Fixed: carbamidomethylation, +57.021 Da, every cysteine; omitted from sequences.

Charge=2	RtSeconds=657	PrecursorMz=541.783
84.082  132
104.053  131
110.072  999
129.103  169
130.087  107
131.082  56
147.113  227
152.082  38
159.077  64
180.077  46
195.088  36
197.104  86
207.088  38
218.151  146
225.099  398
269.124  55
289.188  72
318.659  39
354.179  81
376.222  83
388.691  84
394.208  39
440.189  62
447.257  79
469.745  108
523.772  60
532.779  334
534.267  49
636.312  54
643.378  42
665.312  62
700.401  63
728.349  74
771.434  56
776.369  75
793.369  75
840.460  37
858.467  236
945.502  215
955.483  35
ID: HSSAGPVASAAK - confident
Modifications: none
Chemical formula: C45H75N15O16
Calculated mass: 1081.5516 Da
Explained intensity: 84%
Bonds covered: 11 of 11
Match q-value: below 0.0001
From protein: MICOS complex subunit MIC60 (FUG_LOCUS541945, A0A2H3HHQ8)
Observed mass: 1081.551 Da
Stretches of unproven order: none
Interpreted peaks: 147.113 = y(1)+ +K; 218.151 = y(2)+ +A; 289.188 = y(3)+ +A; 376.222 = y(4)+ +S; 447.257 = y(5)+ +A; 643.378 = y(7)+ +PV; 700.401 = y(8)+ +G; 771.434 = y(9)+ +A; 858.467 = y(10)+ +S; 945.502 = y(11)+ +S; 225.099 = b(2)+ +HS; 440.189 = b(5)+ +SAG; 269.124 = b(6)++ +P; 636.312 = b(7)+ +V; 318.659 = b(7)++; 354.179 = b(8)++ +A; 129.103 = y(1)-H2O+; 130.087 = y(1)-NH3+; 840.460 = y(10)-H2O+; 207.088 = b(2)-H2O+; 776.369 = b(9)-H2O+; 388.691 = b(9)-H2O++; 197.104 = a(2)+; 532.779 = prec-H2O++; 131.082 = internal SA-CO; 159.077 = internal SA; 84.082 = imm(K-NH3); 110.072 = imm(H)

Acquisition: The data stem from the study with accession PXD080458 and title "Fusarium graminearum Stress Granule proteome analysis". The sample analysed here came from Fusarium graminearum. The enzyme used for digestion was trypsin. Recorded on Q Exactive.